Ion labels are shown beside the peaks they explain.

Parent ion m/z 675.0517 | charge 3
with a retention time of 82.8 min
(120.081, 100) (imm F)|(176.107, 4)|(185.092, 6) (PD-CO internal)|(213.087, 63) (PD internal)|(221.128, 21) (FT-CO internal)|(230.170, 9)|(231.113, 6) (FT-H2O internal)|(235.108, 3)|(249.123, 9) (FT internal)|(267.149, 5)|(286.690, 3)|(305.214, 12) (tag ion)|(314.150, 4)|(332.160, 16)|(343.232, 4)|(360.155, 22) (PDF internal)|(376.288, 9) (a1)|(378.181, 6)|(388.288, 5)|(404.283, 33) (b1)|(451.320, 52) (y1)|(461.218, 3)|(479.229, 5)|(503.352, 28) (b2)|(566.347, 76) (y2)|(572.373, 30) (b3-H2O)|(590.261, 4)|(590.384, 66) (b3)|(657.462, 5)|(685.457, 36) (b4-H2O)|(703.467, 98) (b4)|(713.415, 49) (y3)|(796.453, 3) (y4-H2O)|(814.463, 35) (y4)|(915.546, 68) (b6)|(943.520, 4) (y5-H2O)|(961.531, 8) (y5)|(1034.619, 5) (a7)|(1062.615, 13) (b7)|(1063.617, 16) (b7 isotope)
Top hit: [+304.2071]-VVSLPDFFTFDK[+304.2071] [99%]
PTMs: a TMTpro tag on the N-terminus and a TMTpro tag on K12
Bond coverage: 10 of 11
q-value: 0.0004
Protein: Transketolase 1 (TKL1, P23254)
Residues: 585-596
Organism: Saccharomyces cerevisiae
Order taken from the database: P5-D6

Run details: The sample originates from Saccharomyces cerevisiae. The sample: strain: W303; material: cells; genotype: wild type; medium: YEPD (yeast extract, peptone, glucose); method: TMT isobaric labelling. The protease here was trypsin. Ions fragmented via HCD.